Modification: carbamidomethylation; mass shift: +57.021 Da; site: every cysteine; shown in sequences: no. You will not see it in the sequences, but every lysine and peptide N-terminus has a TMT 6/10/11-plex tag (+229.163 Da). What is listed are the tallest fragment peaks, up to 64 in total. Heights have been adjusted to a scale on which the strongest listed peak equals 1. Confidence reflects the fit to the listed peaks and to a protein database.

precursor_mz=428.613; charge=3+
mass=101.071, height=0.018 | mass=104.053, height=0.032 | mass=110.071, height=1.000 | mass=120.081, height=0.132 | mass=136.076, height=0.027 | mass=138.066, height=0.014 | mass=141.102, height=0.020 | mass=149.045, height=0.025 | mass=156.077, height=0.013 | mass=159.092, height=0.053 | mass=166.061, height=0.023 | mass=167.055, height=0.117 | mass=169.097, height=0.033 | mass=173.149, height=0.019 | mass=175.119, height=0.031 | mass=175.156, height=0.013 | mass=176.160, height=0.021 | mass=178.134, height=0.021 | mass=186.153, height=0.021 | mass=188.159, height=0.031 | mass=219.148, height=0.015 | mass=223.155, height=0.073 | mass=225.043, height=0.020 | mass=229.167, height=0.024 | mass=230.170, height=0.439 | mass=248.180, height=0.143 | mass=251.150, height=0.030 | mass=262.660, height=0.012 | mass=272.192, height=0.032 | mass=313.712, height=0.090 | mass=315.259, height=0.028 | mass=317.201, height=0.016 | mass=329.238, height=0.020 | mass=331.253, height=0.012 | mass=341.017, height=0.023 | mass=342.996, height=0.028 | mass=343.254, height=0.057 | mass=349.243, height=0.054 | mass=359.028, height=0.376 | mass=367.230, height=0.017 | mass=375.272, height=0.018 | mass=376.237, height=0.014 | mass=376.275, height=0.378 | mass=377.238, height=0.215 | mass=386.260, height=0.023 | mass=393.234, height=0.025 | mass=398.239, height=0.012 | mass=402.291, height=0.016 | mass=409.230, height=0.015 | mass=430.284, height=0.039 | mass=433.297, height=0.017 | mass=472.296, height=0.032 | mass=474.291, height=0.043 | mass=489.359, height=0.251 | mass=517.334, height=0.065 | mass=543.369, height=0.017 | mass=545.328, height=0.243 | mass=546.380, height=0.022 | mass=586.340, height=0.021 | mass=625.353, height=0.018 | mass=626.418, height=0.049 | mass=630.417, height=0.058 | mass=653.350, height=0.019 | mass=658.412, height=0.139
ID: FPAIHIK
ID confidence: 98%
Also possible: n/a
Modified residues: only the fixed ones; Theoretical neutral mass: 1282.8167 Da; Intensity explained: 68%; Bonds covered: 6 of 6; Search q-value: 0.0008; From protein: Si:dkey-26c10.5 (si:dkey-26c10.5, A0A669CZ94); Location: 160-166; Precursor neutral mass: 1282.817 Da
Labelled peaks: imm H (110.071) | tag ion (230.170) | y1 (376.275) | y2 (489.359) | b3 (545.328) | b1 (377.238) | b4 (658.412) | imm F (120.081) | y3 2+ (313.712) | internal IH-CO (223.155) | a3 (517.334) | a4 (630.417) | a1 (349.243) | y3 (626.418) | b2 (474.291) | internal PA (169.097) | internal IH (251.150) | internal PA-CO (141.102) | b5 2+ (398.239)

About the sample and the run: The origin of the sample is Oreochromis niloticus niloticus. Nile tilapia were infected with a virulent Streptococcus agalactiae strain (HN016) or its attenuated passage-derived strain (YM001), alongside uninfected controls, to study how the pathogen causes acute meningitis. Host tissues were analysed by TMT-labelled quantitative proteomics with high-pH peptide fractionation. Experimental condition: fraction: 10. Proteolysis: trypsin. Tandem mass spectra were obtained on Q Exactive by means of HCD fragmentation.